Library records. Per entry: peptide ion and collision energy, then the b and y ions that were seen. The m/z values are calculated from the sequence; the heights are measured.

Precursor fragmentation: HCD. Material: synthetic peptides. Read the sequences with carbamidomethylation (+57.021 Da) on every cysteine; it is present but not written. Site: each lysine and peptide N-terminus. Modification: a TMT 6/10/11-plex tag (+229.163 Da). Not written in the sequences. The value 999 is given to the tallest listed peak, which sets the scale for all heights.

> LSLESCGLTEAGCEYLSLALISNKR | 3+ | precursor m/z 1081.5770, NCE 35
<peaks>
	175.119	416 (y1+)
	343.254	666 (b1+)
	430.286	500 (b2+)
	515.832	166 (y7++)
	543.370	500 (b3+)
	572.374	83 (y8++)
	615.890	333 (y9++)
	672.413	916 (b4+)
	733.452	500 (y4+)
	753.964	250 (y11++)
	759.445	416 (b5+)
	846.536	500 (y5+)
	898.501	166 (y13++)
	919.476	500 (b6+)
	927.011	166 (y14++)
	959.620	500 (y6+)
	962.530	416 (y15++)
	976.497	999 (b7+)
	1030.657	749 (y7+)
	1077.575	166 (y17++)
	1089.581	916 (b8+)
	1143.741	333 (y8+)
	1190.629	500 (b9+)
	1230.773	999 (y9+)
	1242.643	250 (y20++)
	1286.159	166 (y21++)
	1319.671	583 (b10+)
	1343.857	416 (y10+)
	1390.708	416 (b11+)
	1447.730	250 (b12+)
	1506.921	166 (y11+)
	1534.806	166 (b24++)
</peaks>

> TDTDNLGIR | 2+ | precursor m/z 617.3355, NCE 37
<peaks>
	175.119	999 (y1+)
	288.203	48 (y2+)
	331.218	143 (b1+)
	345.224	48 (y3+)
	446.245	380 (b2+)
	547.292	95 (b3+)
	572.352	619 (y5+)
	662.319	476 (b4+)
	776.362	238 (b5+)
	788.426	190 (y7+)
	889.446	95 (b6+)
	903.453	48 (y8+)
	946.468	143 (b7+)
</peaks>

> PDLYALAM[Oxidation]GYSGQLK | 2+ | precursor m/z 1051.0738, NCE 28
<peaks>
	376.276	818 (y1+)
	442.250	999 (b2+)
	489.360	272 (y2+)
	555.334	363 (b3+)
	674.440	182 (y4+)
	718.397	454 (b4+)
	761.472	272 (y5+)
	789.434	545 (b5+)
	902.518	545 (b6+)
	924.535	91 (y6+)
	973.556	363 (b7+)
	981.557	272 (y7+)
	1120.591	91 (b8+)
	1128.592	182 (y8+)
	1199.629	182 (y9+)
	1312.713	182 (y10+)
</peaks>

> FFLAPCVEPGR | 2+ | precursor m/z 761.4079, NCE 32
<peaks>
	175.119	150 (y1+)
	329.193	999 (y3+)
	377.239	480 (b1+)
	407.697	10 (y7++)
	458.236	50 (y4+)
	524.307	420 (b2+)
	637.391	509 (b3+)
	708.428	859 (b4+)
	717.335	30 (y6+)
	805.481	10 (b5+)
	814.388	579 (y7+)
	885.425	350 (y8+)
	965.512	100 (b6+)
	998.509	270 (y9+)
	1064.580	100 (b7+)
	1145.577	410 (y10+)
	1193.623	390 (b8+)
	1347.697	40 (b10+)
</peaks>